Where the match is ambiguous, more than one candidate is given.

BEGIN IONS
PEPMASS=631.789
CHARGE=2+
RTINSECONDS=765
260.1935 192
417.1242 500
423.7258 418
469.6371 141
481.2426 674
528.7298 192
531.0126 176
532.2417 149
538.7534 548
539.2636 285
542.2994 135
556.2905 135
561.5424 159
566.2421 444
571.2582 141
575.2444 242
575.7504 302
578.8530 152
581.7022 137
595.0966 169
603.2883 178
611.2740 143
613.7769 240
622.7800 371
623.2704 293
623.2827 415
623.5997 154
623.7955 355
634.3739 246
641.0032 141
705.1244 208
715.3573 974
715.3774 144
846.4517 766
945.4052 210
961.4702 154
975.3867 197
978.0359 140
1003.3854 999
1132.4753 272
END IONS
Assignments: {"260.19": "y2", "634.37": "y5", "846.45": "y7", "423.73": "y7^2+", "961.47": "y8", "481.24": "y8^2+", "538.75": "y9^2+", "603.29": "y10^2+", "417.12": "b4", "1003.39": "b9", "566.24": "b10^2+", "975.39": "a9", "622.78": "parent-H2O^2+", "623.27": "parent-NH3^2+", "715.36": "internal-PDRSMK", "623.28": "parent-H2O^2+ M+1"}
Putative peptide: GEDDPDRSMKL (99%)
Modified residues: none
Formula: C50H83N15O21S
Monoisotopic mass: 1261.5609 Da
Intensity explained: 62%
Bond coverage: 7 of 10
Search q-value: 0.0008
Protein: Chromogranin-A (Chga, P26339)
Location: 376-386
Protein's organism: Mus musculus
Measured neutral mass: 1261.563 Da
Stretches of unproven order: P5-D6, R7-M9

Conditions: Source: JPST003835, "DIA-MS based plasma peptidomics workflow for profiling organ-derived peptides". Organism: Mus musculus. The sample: material: pancreas; extract: endogenous peptide extract. No digest: the peptides were measured without adding a protease. MS used: timsTOF HT.